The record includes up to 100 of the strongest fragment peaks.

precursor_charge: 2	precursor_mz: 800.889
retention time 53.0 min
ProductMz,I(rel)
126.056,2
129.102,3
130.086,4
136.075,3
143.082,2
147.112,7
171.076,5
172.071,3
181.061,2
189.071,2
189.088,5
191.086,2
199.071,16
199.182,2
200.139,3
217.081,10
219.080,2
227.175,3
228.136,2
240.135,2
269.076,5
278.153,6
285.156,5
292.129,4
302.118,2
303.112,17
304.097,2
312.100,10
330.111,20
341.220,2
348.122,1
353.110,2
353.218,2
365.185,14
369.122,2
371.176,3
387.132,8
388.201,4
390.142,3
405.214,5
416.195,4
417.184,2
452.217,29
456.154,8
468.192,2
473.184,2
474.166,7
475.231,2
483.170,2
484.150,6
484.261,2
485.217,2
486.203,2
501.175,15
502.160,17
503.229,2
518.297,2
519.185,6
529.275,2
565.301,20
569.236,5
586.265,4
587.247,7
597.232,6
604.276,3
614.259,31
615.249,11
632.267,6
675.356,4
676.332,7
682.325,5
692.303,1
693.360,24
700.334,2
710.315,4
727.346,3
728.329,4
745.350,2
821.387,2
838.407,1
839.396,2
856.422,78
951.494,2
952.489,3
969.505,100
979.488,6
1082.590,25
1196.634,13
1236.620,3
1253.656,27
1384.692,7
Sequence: ESMGNILYQLSSMK
Estimated confidence: firm
Mods: none | Elemental formula: C68H113N17O23S2 | Calculated mass: 1599.7637 Da | Matched intensity: 82% | Cleavages seen: 12 of 13 | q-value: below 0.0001 | From protein: H(+)-transporting two-sector ATPase (NEZAVI_LOCUS10149, A0A9P0HFF8) | Position in protein: 568-581 | Taxon: Nezara viridula
Marked peaks:
m/z 147.112: y1 +K
m/z 278.153: y2 +M
m/z 365.185: y3 +S
m/z 452.217: y4 +S
m/z 565.301: y5 +L
m/z 693.360: y6 +Q
m/z 856.422: y7 +Y
m/z 969.505: y8 +L
m/z 1082.590: y9 +I
m/z 1196.634: y10 +N
m/z 1253.656: y11 +G
m/z 1384.692: y12 +M
m/z 217.081: b2 +ES
m/z 348.122: b3 +M
m/z 519.185: b5 +GN
m/z 632.267: b6 +I
m/z 745.350: b7 +L
m/z 129.102: y1-H2O
m/z 130.086: y1-NH3
m/z 676.332: y6-NH3
m/z 838.407: y7-H2O
m/z 839.396: y7-NH3
m/z 951.494: y8-H2O
m/z 1236.620: y11-NH3
m/z 199.071: b2-H2O
m/z 330.111: b3-H2O
m/z 387.132: b4-H2O
m/z 501.175: b5-H2O
m/z 502.160: b5-NH3
m/z 614.259: b6-H2O
m/z 615.249: b6-NH3
m/z 727.346: b7-H2O
m/z 728.329: b7-NH3
m/z 189.088: a2
m/z 604.276: a6
m/z 172.071: int GN
m/z 189.071: int MG
m/z 191.086: int SM-CO
m/z 199.182: int IL-CO
m/z 200.139: int NI-CO
m/z 219.080: int SM
m/z 227.175: int IL
m/z 228.136: int NI
m/z 285.156: int GNI
m/z 292.129: int YQ
m/z 303.112: int MGN
m/z 341.220: int NIL
m/z 390.142: int SMGN
m/z 405.214: int LYQ
m/z 416.195: int MGNI
m/z 518.297: int ILYQ
m/z 136.075: imm Y

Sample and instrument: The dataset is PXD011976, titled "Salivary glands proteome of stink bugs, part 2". Organism(s): Nezara viridula. Sample details: material: salivary glands; sex and stage: mature female; extract: soluble protein extract, trypsin digest. Digestion: trypsin. The mass spectrometer was Q Exactive Plus.